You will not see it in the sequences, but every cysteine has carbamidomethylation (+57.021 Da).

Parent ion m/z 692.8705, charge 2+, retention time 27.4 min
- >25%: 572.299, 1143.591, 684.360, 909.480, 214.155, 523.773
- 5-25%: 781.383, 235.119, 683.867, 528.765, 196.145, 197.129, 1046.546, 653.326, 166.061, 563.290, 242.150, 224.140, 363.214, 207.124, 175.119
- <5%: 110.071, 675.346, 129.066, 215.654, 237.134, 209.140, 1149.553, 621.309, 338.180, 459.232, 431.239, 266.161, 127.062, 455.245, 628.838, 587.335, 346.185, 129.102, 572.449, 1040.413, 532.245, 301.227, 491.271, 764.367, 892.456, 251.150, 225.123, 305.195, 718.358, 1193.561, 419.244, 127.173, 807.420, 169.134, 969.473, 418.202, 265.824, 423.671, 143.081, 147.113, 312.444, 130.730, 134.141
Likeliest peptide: QIPHKQESVYR
Chance of being right: 0.99
Molecular formula: C61H97N19O18; Theoretical neutral mass: 1383.7259 Da; Error: +0.4 ppm; Matched intensity: 80%; Bond coverage: 8 of 10; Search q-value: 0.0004; Protein: Uncharacterized protein (PBR_0995, D8DXE7); Location: 11-21; Organism: Segatella baroniae; Order not fixed by the main ion series: E7-V9
Matched peaks:
mz,ion
110.07,imm(H)
175.12,y1
207.12,internal PH-CO
214.16,a2
224.14,b2-H2O
225.12,b2-NH3
235.12,internal PH
242.15,b2
266.16,internal HK
338.18,y2
363.21,internal PHK
419.24,y3-H2O
455.25,y7(2+)
459.23,b4-NH3
491.27,internal PHKQ
523.77,y8(2+)
563.29,y9-H2O(2+)
572.30,y9(2+)
587.34,b5-NH3
628.84,y10(2+)
653.33,y5
683.87,p-H2O(2+)
684.36,p-NH3(2+)
781.38,y6
892.46,y7-NH3
909.48,y7
1046.55,y8
1143.59,y9

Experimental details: Source organism: Segatella baroniae B14. Prevotella bryantii B14 was grown anaerobically with or without monensin (ethanol vehicle control) and sampled over 72 h for label-free proteomics. The design compares monensin-treated and control cultures across time points, with triplicate cultures. Experimental condition: strain: B14; material: cells; medium: M2-B. Proteins were proteolysed with trypsin. Peptides were fragmented with HCD and the spectra were recorded on Q Exactive HF.